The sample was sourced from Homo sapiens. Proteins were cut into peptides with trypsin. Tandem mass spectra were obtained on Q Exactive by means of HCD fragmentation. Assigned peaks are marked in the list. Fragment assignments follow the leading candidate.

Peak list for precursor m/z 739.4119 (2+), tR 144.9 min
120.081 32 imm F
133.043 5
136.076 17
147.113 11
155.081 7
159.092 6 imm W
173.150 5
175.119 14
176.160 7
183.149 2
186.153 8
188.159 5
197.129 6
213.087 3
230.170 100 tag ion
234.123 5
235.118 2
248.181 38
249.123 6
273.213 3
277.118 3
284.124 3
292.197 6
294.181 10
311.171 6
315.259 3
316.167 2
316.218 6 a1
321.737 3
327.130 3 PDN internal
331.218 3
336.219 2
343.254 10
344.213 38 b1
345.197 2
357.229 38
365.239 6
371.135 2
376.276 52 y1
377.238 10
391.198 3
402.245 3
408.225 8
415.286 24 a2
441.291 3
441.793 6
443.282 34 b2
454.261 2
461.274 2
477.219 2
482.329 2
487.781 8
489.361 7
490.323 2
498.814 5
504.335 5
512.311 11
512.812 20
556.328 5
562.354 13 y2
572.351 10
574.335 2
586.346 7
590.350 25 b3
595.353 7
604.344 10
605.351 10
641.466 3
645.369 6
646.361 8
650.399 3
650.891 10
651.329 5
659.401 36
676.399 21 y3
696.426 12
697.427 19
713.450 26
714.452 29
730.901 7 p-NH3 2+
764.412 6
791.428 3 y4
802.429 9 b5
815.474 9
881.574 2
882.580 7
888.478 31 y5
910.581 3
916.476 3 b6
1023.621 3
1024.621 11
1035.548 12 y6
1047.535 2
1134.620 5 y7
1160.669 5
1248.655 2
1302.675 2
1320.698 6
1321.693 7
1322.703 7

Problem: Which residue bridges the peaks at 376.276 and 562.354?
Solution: Subtraction gives 186.078, which matches the residue mass of tryptophan (W) (186.079).

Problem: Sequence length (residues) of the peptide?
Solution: Number of residues: 8.

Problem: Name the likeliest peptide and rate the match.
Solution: (tmt)-NVFPDNWK(tmt)
How sure: 99%
Close rivals: n/a

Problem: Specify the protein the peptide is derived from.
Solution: Serine/threonine-protein kinase 3 (STK3, Q13188), residues 423 to 430.